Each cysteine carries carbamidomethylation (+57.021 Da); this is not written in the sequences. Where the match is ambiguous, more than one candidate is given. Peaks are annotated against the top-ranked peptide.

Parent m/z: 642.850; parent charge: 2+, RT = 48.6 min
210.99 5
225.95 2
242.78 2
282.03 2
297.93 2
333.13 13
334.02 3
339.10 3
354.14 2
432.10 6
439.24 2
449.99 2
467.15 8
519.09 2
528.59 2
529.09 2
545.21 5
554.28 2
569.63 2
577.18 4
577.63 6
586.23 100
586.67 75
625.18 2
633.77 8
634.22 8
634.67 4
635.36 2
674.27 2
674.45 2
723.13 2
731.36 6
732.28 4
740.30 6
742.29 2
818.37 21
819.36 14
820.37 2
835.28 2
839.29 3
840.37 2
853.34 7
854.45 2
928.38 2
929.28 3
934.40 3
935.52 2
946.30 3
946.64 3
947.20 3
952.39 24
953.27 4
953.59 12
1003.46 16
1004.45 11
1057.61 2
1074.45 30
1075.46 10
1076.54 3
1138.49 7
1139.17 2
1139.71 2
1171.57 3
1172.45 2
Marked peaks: 333.13 [y2] | 432.10 [y3] | 545.21 [y4] | 674.27 [y5] | 731.36 [y6] | 818.37 [y7] | 1003.46 [y9] | 1074.45 [y10] | 1171.57 [y11] | 586.23 [y11^2+] | 210.99 [b2] | 282.03 [b3] | 339.10 [b4] | 467.15 [b5] | 554.28 [b6] | 740.30 [b8] | 853.34 [b9] | 952.39 [b10] | 1138.49 [b11] | 928.38 [y8-H2O] | 934.40 [b10-H2O] | 633.77 [precursor-H2O^2+] | 819.36 [y7 13C] | 854.45 [b9 13C] | 953.27 [b10 13C] | 1004.45 [y9 13C] | 1075.46 [y10 13C] | 1172.45 [y11 13C]
Candidate: LPAGQSGEIVWK (firm)
Mods: none
Monoisotopic mass: 1283.6874 Da
Matched intensity: 65%
Backbone bonds with an ion: 11 of 11
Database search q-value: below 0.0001
Precursor neutral mass: 1283.685 Da
Residues whose order the peaks leave open: none

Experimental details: Sample source (organism): Rhizobium cf. leguminosarum. Conditions of this sample: material: whole cell lysate; treatment: sulfoquinovose. Digestion was done with trypsin. Run on LTQ Orbitrap Elite, fragmented with CID. Fragment tolerance: 0.5 m/z.